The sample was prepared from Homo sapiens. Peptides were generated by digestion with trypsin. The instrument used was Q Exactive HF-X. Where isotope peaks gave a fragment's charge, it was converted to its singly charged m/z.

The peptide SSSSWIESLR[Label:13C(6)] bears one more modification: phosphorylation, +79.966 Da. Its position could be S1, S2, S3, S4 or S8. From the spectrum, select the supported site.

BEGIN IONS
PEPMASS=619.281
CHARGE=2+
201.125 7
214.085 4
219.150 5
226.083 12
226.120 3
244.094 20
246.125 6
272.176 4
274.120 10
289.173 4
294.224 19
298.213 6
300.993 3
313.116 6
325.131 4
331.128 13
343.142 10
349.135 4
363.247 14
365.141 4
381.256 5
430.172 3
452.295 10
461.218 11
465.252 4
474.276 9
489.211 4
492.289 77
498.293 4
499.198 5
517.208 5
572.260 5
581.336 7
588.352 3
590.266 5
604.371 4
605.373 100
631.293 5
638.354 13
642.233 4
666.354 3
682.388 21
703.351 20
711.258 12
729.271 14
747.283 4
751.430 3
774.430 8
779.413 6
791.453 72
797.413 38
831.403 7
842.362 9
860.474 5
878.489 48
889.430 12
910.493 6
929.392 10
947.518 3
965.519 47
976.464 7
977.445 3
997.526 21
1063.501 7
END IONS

Ion evidence (y4 at 590.266, y5 at 703.351 and y6 at 889.430) fits S8, not S4. Ion evidence (y5 at 703.351, y6 at 889.430 and y7 at 976.464) fits S8, not S3. There is a fit between y5 at 703.351, y6 at 889.430 and y7 at 976.464 and S8, and none between y5 at 703.351, y6 at 889.430 and y7 at 976.464 and S2. S8 carries the modification: SSSSWIES[Phospho]LR[Label:13C(6)].

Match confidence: 0.99
Annotated peaks:
b3-H2O 244.094
internal-SW-CO 246.125
internal-SW 274.120
y2 294.224
b4-H2O 331.128
b4 349.135
y3-H3PO4 363.247
y4-H3PO4 492.289
b5-H2O 517.208
y4-H2O 572.260
y4 590.266
y5-H3PO4 605.373
y5 703.351
y6-H3PO4 791.453
y7-H3PO4 878.489
y6 889.430
y8-H3PO4 965.519
y7 976.464
y8 1063.501